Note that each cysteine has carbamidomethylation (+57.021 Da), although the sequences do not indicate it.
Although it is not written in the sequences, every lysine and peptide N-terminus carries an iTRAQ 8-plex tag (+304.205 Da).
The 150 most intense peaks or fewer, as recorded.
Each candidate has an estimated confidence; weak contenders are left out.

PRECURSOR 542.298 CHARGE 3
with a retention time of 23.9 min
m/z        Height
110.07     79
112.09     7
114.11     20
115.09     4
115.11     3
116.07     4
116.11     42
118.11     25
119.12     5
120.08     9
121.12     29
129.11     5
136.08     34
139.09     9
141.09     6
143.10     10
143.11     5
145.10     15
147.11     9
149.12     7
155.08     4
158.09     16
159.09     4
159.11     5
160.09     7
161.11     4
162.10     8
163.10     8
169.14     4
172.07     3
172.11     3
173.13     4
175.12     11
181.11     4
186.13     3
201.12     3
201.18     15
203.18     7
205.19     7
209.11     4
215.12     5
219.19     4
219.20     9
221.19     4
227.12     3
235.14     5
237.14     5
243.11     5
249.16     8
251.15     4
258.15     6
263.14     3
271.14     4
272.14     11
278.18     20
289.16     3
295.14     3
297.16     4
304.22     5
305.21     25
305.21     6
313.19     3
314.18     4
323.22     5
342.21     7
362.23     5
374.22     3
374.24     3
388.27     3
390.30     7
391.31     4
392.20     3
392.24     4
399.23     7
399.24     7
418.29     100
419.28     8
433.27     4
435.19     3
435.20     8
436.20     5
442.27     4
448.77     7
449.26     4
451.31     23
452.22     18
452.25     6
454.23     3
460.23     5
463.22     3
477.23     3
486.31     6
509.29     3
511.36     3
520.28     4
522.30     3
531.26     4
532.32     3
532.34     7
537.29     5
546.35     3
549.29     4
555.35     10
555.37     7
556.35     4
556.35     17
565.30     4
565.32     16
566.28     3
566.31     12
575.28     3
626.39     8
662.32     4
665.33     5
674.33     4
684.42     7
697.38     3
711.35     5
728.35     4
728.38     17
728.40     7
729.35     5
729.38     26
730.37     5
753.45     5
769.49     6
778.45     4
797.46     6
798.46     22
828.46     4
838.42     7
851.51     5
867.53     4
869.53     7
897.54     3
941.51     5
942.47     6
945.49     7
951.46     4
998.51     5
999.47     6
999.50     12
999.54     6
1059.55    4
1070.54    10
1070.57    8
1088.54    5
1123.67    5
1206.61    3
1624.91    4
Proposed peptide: IHAGDVYLYGGR (95%)
Molecular formula: C67[13C]7H113N20[15N]O20 | Explained intensity: 45% | Bond coverage: 10 of 11 | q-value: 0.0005
Peak labels:
mz,ion
418.29,b1
110.07,Imm-H
116.11,tag reporter
136.08,Imm-Y
121.12,tag reporter
118.11,tag reporter
114.11,tag reporter
278.18,b2²⁺
452.22,y4
728.38,y6
158.09,y1-NH3
565.32,y5
999.50,y9
272.14,y3-NH3
175.12,y1
1070.54,y10
626.39,b3
435.20,y4-NH3
342.21,b4²⁺
112.09,Imm-R-NH3
390.30,a1
555.37,b2
942.47,y8
305.21,tag ion
119.12,tag reporter
711.35,y6-NH3
215.12,y2-NH3
449.26,b6²⁺
391.31,a1 13C
159.09,y1-NH3 13C
115.11,tag reporter
435.19,int. GDVY
697.38,b10²⁺
463.22,y8-NH3²⁺
263.14,int. VY
289.16,y3

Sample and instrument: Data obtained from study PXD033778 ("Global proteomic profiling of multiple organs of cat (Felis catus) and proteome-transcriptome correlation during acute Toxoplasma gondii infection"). The sample derives from Felis catus. Sample details: time: 7 days post-infection. The protease used was trypsin. Spectra from TripleTOF 5600.